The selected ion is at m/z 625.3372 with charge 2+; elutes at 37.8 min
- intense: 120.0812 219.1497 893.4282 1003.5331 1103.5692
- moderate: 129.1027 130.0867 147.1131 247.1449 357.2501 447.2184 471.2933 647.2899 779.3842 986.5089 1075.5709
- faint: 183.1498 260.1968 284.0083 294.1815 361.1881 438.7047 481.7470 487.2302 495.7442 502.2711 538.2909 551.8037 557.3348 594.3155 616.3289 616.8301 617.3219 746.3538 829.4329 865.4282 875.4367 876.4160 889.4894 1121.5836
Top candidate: FVNFRDNPLK (confidence 99%)
Molecular formula: C58H88N16O15
Calculated mass: 1248.6615 Da
Error: -1.3 ppm
Bonds covered: 7 of 9
From protein: Leucine-rich repeat-containing protein 39 (LRRC39, Q96DD0)
Location: 272-281
Precursor neutral mass: 1248.660 Da
Annotated peaks: y(1) at 147.1131, y(2) at 260.1968, y(3) at 357.2501, y(4) at 471.2933, y(7) at 889.4894, y(8) at 1003.5331, y(8)++ at 502.2711, y(9)++ at 551.8037, b(2) at 247.1449, b(3) at 361.1881, b(6) at 779.3842, b(7) at 893.4282, b(7)++ at 447.2184, b(8)++ at 495.7442, b(9) at 1103.5692, y(1)-H2O at 129.1027, y(1)-NH3 at 130.0867, y(8)-NH3 at 986.5089, b(7)-NH3++ at 438.7047, b(8)-NH3++ at 487.2302, a(2) at 219.1497, a(7) at 865.4282, a(9) at 1075.5709, precursor-H2O++ at 616.3289, precursor-NH3++ at 616.8301, immonium F at 120.0812

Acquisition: Species of origin: Homo sapiens. Proteins were proteolysed with trypsin. Which fragmentation method? HCD.